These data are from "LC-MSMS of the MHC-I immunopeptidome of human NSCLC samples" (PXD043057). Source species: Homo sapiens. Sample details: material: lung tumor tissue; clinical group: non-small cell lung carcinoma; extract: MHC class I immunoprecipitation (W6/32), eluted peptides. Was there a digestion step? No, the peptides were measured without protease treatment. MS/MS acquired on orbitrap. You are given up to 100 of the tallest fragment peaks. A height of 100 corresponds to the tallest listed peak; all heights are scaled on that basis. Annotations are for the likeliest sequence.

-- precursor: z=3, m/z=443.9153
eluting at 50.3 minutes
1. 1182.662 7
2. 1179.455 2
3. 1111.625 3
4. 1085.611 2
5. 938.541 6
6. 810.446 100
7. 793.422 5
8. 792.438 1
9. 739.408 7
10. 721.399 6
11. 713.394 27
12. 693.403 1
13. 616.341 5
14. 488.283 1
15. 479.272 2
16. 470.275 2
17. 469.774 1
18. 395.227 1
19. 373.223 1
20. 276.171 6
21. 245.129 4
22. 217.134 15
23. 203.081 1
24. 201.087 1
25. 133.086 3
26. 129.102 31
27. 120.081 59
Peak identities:
m/z 120.081: Imm-F
m/z 201.087: y2-H2O
m/z 217.134: a2
m/z 245.129: b2
m/z 276.171: int FK
m/z 373.223: int PFK
m/z 469.774: y8++
m/z 470.275: y4-H2O
m/z 479.272: int PPQR
m/z 488.283: y4
m/z 616.341: y5
m/z 713.394: y6
m/z 721.399: int PPQRIE
m/z 792.438: y7-H2O
m/z 793.422: y7-NH3
m/z 810.446: y7
m/z 938.541: y8
m/z 1085.611: y9
m/z 1182.662: y10
Proposed peptides:
  FPFKPPQRIEA [near certain, 99%]
PTMs: none | Molecular formula: C64H96N16O15 | Monoisotopic mass: 1328.7241 Da | Error: -0.0 ppm | Explained intensity: 84% | Backbone bonds with an ion: 7 of 10 | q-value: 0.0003 | Observed mass: 1328.724 Da | Stretches of unproven order: R8-A11